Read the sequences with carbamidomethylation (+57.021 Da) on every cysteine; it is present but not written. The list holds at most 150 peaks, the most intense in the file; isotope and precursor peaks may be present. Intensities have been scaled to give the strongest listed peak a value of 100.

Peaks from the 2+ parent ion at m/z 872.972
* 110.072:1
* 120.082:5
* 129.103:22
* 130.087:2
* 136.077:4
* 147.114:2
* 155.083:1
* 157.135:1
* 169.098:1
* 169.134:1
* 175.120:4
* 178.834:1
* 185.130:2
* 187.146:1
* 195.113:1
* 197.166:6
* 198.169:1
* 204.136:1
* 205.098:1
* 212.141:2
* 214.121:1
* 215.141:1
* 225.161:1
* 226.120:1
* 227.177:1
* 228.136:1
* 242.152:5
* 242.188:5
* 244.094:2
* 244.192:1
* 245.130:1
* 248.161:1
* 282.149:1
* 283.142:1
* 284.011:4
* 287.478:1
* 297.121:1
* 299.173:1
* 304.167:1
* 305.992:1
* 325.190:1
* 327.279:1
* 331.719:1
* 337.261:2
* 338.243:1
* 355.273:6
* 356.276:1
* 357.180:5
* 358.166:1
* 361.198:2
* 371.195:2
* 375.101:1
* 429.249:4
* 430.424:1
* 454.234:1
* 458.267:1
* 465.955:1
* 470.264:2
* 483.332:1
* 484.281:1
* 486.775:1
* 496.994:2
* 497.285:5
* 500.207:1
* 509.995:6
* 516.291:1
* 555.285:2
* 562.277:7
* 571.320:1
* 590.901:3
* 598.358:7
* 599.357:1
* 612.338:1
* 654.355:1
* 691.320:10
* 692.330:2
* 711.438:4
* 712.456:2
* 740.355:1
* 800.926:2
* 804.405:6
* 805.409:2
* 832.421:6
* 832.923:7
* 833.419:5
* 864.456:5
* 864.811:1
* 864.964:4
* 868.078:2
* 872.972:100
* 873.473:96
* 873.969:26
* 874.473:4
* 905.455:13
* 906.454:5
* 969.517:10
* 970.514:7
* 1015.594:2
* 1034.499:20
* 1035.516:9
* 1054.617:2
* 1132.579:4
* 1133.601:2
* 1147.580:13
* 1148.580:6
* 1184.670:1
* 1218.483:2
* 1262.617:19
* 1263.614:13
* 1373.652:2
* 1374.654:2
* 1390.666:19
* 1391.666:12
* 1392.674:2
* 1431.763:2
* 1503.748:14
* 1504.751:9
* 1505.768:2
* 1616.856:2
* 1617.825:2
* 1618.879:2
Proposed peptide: KIIQDIETIESNWR
Confidence in the match: 0.99
PTMs: none; Molecular formula: C77H125N21O25; Calculated mass: 1743.9155 Da; Share of listed intensity explained: 72%; Backbone bonds with an ion: 12 of 13; Observed mass: 1743.929 Da; Order taken from the database: S11-N12
Annotated peaks:
175.120  y1+
187.146  internal TI-CO
215.141  internal TI
225.161  b2-NH3+
227.177  internal II
242.152  internal IQ
242.188  b2+
244.094  internal QD
327.279  a3+
337.261  b3-H2O+
338.243  b3-NH3+
355.273  b3+
356.276  b3+ M+1
357.180  internal IQD
358.166  internal DIE
361.198  y2+
470.264  internal IIQD
483.332  b4+
562.277  y4+
598.358  b5+
599.357  b5+ M+1
691.320  y5+
692.330  y5+ M+1
711.438  b6+
804.405  y6+
805.409  y6+ M+1
864.456  p-NH3++
864.964  p-NH3++ M+1
872.972  p++
873.473  p++ M+1
873.969  p++ M+2
874.473  p++ M+3
905.455  y7+
906.454  y7+ M+1
1034.499  y8+
1054.617  b9+
1147.580  y9+
1148.580  y9+ M+1
1262.617  y10+
1263.614  y10+ M+1
1373.652  y11-NH3+
1374.654  y11-NH3+ M+1
1390.666  y11+
1391.666  y11+ M+1
1392.674  y11+ M+2
1503.748  y12+
1504.751  y12+ M+1
1616.856  y13+

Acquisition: This one is from Homo sapiens. MS2 fragmentation method: HCD.